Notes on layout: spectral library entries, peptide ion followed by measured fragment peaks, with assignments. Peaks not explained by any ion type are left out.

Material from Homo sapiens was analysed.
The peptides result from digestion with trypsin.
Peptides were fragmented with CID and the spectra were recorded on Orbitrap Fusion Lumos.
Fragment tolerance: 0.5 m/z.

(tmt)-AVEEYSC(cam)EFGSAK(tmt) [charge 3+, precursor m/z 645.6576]
376.29 75 y1
377.23 9 y1 M+1
400.30 3 b2
447.29 41 y2
448.25 5 y2 M+1
454.69 10 b6^2
505.26 13 y7-18^2
514.32 8 y7^2
516.36 3 y3-18
529.34 5 b3
534.39 22 y3
535.30 3 y3 M+1
573.34 22 y4-18
574.26 3 y4-18 M+1
591.34 40 y4
592.34 5 y4 M+1
599.36 22 b8^2
658.43 9 b4
659.30 4 b4 M+1
672.91 40 b9^2
701.26 37 b10^2
720.39 12 y5-18
721.34 3 y5-18 M+1
738.39 10 y5
744.90 47 b11^2
768.37 3 y11^2
771.46 100 b12-18^2
780.29 18 b12^2
821.41 18 b5
822.39 4 b5 M+1
908.40 14 b6
909.36 3 b6 M+1
1068.46 5 b7
1197.50 24 b8
1198.47 5 b8 M+1
Confidence in the match: 99%

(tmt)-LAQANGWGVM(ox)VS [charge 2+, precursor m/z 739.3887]
343.20 5 b1
352.12 28 y3
414.23 7 b2
490.21 5 y5-18
508.30 22 y5
514.30 5 a3
542.34 9 b3
613.38 14 b4
694.22 8 y6
695.24 3 y6 M+1
727.43 21 b5
730.54 67 precursor-18^2
751.31 7 y7
784.39 11 b6
865.42 8 y8
866.61 3 y8 M+1
936.40 5 y9
970.49 86 b7
971.42 5 b7 M+1
1027.52 14 b8
1109.55 11 b9-17
1126.62 100 b9
1273.64 13 b10
Confidence in the match: 99%

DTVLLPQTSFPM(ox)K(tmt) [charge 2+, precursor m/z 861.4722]
298.12 5 b3-18
316.14 3 b3
376.27 2 y1
411.16 2 b4-18
429.18 10 b4
514.29 3 a5
524.29 8 b5-18
542.29 19 b5
543.18 2 b5 M+1
581.77 4 y8-18^2
590.79 32 y8^2
620.31 23 y3
647.31 12 y9^2
703.89 5 y10^2
767.39 9 y4 or b7
804.12 4 y12^2
854.40 2 y5
955.49 8 y6 or b9
1084.54 9 b10-18
1102.46 9 b10
1162.54 3 y8-18
1180.57 100 y8
1293.66 6 y9
Confidence in the match: 98%